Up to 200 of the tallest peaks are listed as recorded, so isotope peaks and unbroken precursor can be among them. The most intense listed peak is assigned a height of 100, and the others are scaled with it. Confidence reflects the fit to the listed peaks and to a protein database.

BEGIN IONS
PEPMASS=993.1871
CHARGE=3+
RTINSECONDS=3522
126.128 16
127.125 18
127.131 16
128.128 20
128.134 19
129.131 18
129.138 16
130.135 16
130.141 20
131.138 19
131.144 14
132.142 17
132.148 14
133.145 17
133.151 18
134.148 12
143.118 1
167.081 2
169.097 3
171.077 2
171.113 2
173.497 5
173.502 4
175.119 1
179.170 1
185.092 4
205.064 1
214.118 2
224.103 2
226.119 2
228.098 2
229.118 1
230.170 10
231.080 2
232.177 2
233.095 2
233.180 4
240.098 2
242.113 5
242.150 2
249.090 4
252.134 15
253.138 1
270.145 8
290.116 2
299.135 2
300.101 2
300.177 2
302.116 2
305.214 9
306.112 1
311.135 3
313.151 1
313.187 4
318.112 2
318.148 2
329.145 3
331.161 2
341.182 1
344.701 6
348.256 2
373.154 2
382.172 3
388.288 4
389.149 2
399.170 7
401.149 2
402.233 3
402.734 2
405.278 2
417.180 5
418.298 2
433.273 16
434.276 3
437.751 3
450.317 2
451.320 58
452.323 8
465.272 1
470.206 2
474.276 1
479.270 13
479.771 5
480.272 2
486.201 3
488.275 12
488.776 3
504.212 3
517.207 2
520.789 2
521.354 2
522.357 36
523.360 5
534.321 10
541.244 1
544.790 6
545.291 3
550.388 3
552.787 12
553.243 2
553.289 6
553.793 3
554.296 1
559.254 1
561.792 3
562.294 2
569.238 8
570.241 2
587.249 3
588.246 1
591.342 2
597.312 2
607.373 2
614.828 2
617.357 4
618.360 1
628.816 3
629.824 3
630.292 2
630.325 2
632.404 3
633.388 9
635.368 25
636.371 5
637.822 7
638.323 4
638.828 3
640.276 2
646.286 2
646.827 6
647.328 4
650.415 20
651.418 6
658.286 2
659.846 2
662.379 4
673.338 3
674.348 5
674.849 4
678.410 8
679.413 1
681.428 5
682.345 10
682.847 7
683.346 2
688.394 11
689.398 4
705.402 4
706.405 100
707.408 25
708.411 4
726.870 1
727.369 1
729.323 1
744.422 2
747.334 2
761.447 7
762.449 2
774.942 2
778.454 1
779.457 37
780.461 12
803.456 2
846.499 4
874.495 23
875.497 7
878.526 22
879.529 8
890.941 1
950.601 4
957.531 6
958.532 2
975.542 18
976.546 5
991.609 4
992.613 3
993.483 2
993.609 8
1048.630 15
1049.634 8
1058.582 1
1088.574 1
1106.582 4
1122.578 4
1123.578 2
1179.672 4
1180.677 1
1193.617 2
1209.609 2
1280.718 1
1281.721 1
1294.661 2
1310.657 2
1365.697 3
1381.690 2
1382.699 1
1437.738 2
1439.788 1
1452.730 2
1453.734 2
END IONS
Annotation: 451.32 [y1 +K[TMTpro]]; 522.36 [y2 +A]; 650.42 [y3 +Q]; 779.46 [y4 +E]; 878.53 [y5 +V]; 1048.63 [y7 +GL]; 1179.67 [y8 +M]; 1280.72 [y9 +T]; 433.27 [b1 +[TMTpro]-Q]; 534.32 [b2 +T]; 635.37 [b3 +T]; 706.41 [b4 +A]; 803.46 [b5 +P]; 874.50 [b6 +A]; 975.54 [b7 +T]; 1122.58 [b8 +M[Oxidation]]; 1209.61 [b9 +S]; 1310.66 [b10 +T]; 1381.69 [b11 +A]; 1452.73 [b12 +A]; 632.40 [y3-18]; 633.39 [y3-17]; 761.45 [y4-18]; 617.36 [b3-18]; 688.39 [b4-18]; 957.53 [b7-18]; 1058.58 [b8-64]; 405.28 [a1]; 607.37 [a3]; 678.41 [a4]; 846.50 [a6]; 143.12 [int GL-28]; 169.10 [int AP]; 171.11 [int GL]; 229.12 [int VE]; 231.08 [int TM[Oxidation]-18]; 233.10 [int TM]; 249.09 [int TM[Oxidation]]; 252.13 [int TAP-18]; 270.15 [int TAP]; 290.12 [int TMG]; 311.14 [int EQA-18]; 329.15 [int EQA]; 331.16 [int STAA]; 341.18 [int TAPA]; 417.18 [int PATM[Oxidation]]; 504.21 [int PATM[Oxidation]S]; 305.21 [intact tag]; 126.13 [tag reporter]; 127.13 [tag reporter]; 127.13 [tag reporter]; 128.13 [tag reporter]; 128.13 [tag reporter]; 129.13 [tag reporter]; 129.14 [tag reporter]; 130.14 [tag reporter]; 130.14 [tag reporter]; 131.14 [tag reporter]; 131.14 [tag reporter]; 132.14 [tag reporter]; 132.15 [tag reporter]; 133.15 [tag reporter]; 133.15 [tag reporter]; 134.15 [tag reporter]; 253.14 [int TAP-18 isotope]; 434.28 [b1 isotope]; 452.32 [y1 isotope]; 523.36 [y2 isotope]; 618.36 [b3-18 isotope]; 636.37 [b3 isotope]; 651.42 [y3 isotope]; 679.41 [a4 isotope]; 689.40 [b4-18 isotope]; 707.41 [b4 isotope]; 708.41 [b4 2nd isotope]; 762.45 [y4-18 isotope]; 780.46 [y4 isotope]; 875.50 [b6 isotope]; 879.53 [y5 isotope]; 958.53 [b7-18 isotope]; 976.55 [b7 isotope]; 1049.63 [y7 isotope]; 1123.58 [b8 isotope]; 1180.68 [y8 isotope]; 1281.72 [y9 isotope]; 1382.70 [b11 isotope]; 1453.73 [b12 isotope]
Assignment: [TMTpro]-QTTAPATM[Oxidation]STAASGTTMGLVEQAK[TMTpro]
Confidence in the match: very high, 99%
Mods: a TMTpro tag on the N-terminus, oxidation on M8 and a TMTpro tag on K24 | Intensity explained: 72% | Cleavages seen: 20 of 23 | Protein's organism: Rattus norvegicus | Neutral mass: 2976.539 Da | Stretches of unproven order: S13-T15, G18-L19

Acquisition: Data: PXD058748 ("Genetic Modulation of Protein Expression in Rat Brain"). The sample comes from Rattus norvegicus. Sample conditions: material: whole brain. Proteolysis was carried out with trypsin. Instrument: Orbitrap Fusion (fragmentation by HCD).